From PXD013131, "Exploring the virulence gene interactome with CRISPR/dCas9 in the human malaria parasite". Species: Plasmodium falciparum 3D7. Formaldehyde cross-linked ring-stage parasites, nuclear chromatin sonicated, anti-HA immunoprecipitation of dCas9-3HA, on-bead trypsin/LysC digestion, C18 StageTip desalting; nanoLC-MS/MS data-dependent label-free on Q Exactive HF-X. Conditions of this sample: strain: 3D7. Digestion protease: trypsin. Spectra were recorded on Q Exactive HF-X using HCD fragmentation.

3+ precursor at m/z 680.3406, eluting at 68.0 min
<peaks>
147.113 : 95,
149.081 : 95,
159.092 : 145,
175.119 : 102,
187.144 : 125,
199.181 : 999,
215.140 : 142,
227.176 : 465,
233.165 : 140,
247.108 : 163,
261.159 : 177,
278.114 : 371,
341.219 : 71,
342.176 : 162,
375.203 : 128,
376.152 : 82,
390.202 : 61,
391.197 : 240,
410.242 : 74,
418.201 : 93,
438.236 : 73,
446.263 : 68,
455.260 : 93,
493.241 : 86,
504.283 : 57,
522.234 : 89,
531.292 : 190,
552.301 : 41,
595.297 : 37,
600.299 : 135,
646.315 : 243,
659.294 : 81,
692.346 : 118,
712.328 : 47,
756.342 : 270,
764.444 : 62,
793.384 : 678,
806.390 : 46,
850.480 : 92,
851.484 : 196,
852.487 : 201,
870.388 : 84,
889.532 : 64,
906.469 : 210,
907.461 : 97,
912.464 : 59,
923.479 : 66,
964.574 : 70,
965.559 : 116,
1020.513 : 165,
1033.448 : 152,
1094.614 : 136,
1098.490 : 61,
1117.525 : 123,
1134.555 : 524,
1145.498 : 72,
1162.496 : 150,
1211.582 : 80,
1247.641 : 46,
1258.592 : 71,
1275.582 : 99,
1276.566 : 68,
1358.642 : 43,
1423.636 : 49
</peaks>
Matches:
  ILYNLFLEYNPHM[+15.9949]NNK | 99%
Mods: oxidation on M13
Elemental formula: C94H139N23O26S
Monoisotopic mass: 2037.9982 Da
Error: +0.9 ppm
Matched intensity: 37%
Bond coverage: 12 of 15
Source protein: Mature parasite-infected erythrocyte surface antigen (PF3D7_0500800, Q8I492)
Protein positions: 1356-1371
Species: Plasmodium falciparum
Observed mass: 2038.000 Da
Labelled peaks: 147.113 -> y1+, 261.159 -> y2+, 375.203 -> y3+, 522.234 -> y4+, 659.294 -> y5+, 756.342 -> y6+, 870.388 -> y7+, 1033.448 -> y8+, 1162.496 -> y9+, 1275.582 -> y10+, 227.176 -> b2+, 504.283 -> b4+, 764.444 -> b6+, 595.297 -> y5-CH4SO+, 692.346 -> y6-CH4SO+, 806.390 -> y7-CH4SO+, 1211.582 -> y10-CH4SO+, 1358.642 -> y11-CH4SO+, 199.181 -> a2+, 390.202 -> internal-FLE, 391.197 -> internal-LYN
Probably mixed in: IINNLFDINER, charge 2, m/z 680.86; its peaks: 175.119 -> y1+, 341.219 -> b3+, 455.260 -> b4+, 531.292 -> y4+, 646.315 -> y5+, 793.384 -> y6+, 906.469 -> y7+, 1020.513 -> y8+, 1134.555 -> y9+, 1247.641 -> y10+